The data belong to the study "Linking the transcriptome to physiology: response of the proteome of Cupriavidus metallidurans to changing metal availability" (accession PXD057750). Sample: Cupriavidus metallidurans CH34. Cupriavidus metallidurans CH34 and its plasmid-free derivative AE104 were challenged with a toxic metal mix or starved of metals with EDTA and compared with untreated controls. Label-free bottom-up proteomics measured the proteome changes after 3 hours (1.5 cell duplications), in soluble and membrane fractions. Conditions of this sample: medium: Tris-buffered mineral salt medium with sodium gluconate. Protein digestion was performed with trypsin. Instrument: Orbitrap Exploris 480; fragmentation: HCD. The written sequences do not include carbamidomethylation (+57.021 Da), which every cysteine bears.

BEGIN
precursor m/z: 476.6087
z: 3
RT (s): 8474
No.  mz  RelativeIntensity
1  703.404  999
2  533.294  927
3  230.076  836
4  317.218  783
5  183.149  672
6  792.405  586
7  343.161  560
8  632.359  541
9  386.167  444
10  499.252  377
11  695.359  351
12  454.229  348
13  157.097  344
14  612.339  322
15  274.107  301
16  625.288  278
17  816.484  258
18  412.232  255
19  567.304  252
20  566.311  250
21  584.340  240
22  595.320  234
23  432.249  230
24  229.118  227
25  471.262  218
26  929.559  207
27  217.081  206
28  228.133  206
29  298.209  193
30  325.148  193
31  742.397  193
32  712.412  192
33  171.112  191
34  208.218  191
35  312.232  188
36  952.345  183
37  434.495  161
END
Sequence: GVNDILIAVTDGLK [near certain]
PTMs: none | Monoisotopic mass: 1426.8031 Da | Error: +0.8 ppm | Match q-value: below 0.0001 | Protein's organism: Cupriavidus metallidurans | Precursor neutral mass: 1426.804 Da | Order not shown by the fragments: G1-V2, N3-D4, G12-K14
What each peak is: 157.097 b2; 171.112 internal AV; 217.081 internal TD; 229.118 internal DI; 230.076 internal ND; 317.218 y3; 343.161 internal NDI; 386.167 b4; 432.249 y4; 499.252 b5; 533.294 y5; 584.340 a6; 595.320 b6-NH3; 612.339 b6; 632.359 y6; 703.404 y7; 816.484 y8; 929.559 y9